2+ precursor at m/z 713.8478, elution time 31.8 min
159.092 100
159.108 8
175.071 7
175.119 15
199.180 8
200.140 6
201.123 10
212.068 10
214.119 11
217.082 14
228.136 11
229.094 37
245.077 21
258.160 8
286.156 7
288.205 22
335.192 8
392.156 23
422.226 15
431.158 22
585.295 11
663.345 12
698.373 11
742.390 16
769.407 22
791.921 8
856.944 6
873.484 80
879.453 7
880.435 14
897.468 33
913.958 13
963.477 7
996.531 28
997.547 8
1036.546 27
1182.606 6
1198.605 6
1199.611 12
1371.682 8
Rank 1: DEWVQALYSSTK
Confidence: very high
Modifications: none
Chemical formula: C64H95N15O22
Error: +2.4 ppm
What each peak is:
159.092 100 imm. W
159.108 8 ?
175.071 7 internal SS
175.119 15 ?
199.180 8 ?
200.140 6 internal VQ-CO
201.123 10 ?
212.068 10 ?
214.119 11 ?
217.082 14 a2
228.136 11 internal VQ
229.094 37 ?
245.077 21 b2
258.160 8 internal WV-CO
286.156 7 internal WV
288.205 22 ?
335.192 8 y3
392.156 23 ?
422.226 15 y4
431.158 22 b3
585.295 11 y5
663.345 12 ?
698.373 11 y6
742.390 16 ?
769.407 22 y7
791.921 8 ?
856.944 6 ?
873.484 80 ?
879.453 7 y8-H2O
880.435 14 y8-NH3
897.468 33 y8
913.958 13 ?
963.477 7 ?
996.531 28 y9
997.547 8 ?
1036.546 27 ?
1182.606 6 y10
1198.605 6 ?
1199.611 12 ?
1371.682 8 ?

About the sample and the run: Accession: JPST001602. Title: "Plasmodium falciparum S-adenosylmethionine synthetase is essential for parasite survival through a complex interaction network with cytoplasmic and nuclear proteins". Experimental condition: organism: Plasmodium falciparum; strain: NF54; extract: streptavidin pull-down of biotinylated proteins; method: nanoLC-MS/MS Orbitrap Exploris 480 DDA positive mode. Protein digestion was performed with trypsin. The method of fragmentation was HCD.